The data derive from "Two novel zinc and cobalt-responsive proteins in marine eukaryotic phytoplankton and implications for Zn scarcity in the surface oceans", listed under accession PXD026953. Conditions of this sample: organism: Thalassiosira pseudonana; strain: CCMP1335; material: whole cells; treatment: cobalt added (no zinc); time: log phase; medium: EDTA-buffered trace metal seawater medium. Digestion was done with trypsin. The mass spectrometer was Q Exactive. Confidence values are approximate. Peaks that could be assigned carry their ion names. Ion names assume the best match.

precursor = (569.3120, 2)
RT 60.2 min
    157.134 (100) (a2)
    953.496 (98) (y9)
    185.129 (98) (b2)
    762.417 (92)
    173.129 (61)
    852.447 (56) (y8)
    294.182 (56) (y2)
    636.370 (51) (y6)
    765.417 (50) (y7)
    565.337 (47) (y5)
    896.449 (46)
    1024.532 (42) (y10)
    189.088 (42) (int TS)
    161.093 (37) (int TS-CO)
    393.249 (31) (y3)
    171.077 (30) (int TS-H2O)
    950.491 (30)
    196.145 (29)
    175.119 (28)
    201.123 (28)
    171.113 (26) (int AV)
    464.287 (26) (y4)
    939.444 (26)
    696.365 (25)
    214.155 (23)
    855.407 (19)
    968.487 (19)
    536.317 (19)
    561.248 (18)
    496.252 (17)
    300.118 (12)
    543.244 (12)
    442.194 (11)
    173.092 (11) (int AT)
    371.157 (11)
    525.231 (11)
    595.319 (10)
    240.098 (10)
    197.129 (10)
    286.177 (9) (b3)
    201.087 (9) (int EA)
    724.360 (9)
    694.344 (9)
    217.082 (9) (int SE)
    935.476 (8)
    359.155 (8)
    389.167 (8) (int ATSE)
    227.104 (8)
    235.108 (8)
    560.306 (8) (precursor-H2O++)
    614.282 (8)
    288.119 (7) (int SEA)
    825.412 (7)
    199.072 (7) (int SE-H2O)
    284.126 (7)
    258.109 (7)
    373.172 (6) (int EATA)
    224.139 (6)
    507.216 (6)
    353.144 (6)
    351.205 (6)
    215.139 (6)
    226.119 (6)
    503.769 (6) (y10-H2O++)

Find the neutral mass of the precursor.
First m/z − 1.00728, then × 2: 1136.609 Da.

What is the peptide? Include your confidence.
IATSEATAVFK (0.99)